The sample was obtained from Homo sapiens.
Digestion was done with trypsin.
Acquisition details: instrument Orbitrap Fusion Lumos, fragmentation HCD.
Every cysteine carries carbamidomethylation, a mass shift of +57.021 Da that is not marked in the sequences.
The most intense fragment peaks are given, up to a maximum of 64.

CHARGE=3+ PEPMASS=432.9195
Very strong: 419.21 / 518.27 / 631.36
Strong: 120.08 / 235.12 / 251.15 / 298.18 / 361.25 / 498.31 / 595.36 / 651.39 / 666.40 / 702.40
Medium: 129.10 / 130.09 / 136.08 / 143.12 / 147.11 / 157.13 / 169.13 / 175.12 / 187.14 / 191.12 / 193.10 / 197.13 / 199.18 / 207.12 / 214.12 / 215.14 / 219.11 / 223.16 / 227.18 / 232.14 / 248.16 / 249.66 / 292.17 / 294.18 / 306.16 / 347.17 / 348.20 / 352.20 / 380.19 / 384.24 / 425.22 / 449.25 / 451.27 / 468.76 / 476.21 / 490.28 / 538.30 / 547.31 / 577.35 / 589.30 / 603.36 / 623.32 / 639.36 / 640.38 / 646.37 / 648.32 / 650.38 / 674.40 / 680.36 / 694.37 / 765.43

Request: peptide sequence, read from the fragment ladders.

Precursor m/z = 432.9195, charge = 3+, neutral mass = 1295.737 Da.

y series, C-terminal residue first, counted from water plus a proton (19.018):
y1 147.11: +128.09 = K
y2 248.16: +101.05 = T
y3 361.25: +113.09 = L/I
y4 498.31: +137.06 = H
y5 595.36: +97.05 = P
y6 666.40: +71.04 = A
How far from the last y ion to MH+? 630.34 = a gap, not read here

With a proton (1.007) as the starting point, the b ladder from the N-terminus reads:
b 419.21: +418.20 = a gap, not read here
b 518.27: +99.06 = V
b 631.36: +113.09 = L/I
b 702.40: +71.04 = A

What the steps support is [gap 418.20]VLAPHLTK; they leave the rest open. Any L could be I.

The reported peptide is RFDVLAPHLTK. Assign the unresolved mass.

Gap 418.20 -> RFD (418.196)
Calculated mass 1295.735 Da; observed 1295.737 Da.

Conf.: firm
Peak annotations: 147.11 (y1), 248.16 (y2), 361.25 (y3), 498.31 (y4), 249.66 (y4++), 595.36 (y5), 298.18 (y5++), 666.40 (y6), 419.21 (b3), 518.27 (b4), 631.36 (b5), 702.40 (b6), 468.76 (b8++), 129.10 (y1-H2O), 130.09 (y1-NH3), 577.35 (y5-H2O), 490.28 (a4), 603.36 (a5), 674.40 (a6), 187.14 (int LT-CO), 197.13 (int LT-H2O), 207.12 (int PH-CO), 215.14 (int LT), 223.16 (int HL-CO), 235.12 (int PH), 251.15 (int HL), 306.16 (int APH), 348.20 (int PHL), 352.20 (int HLT), 449.25 (int PHLT), 120.08 (imm F)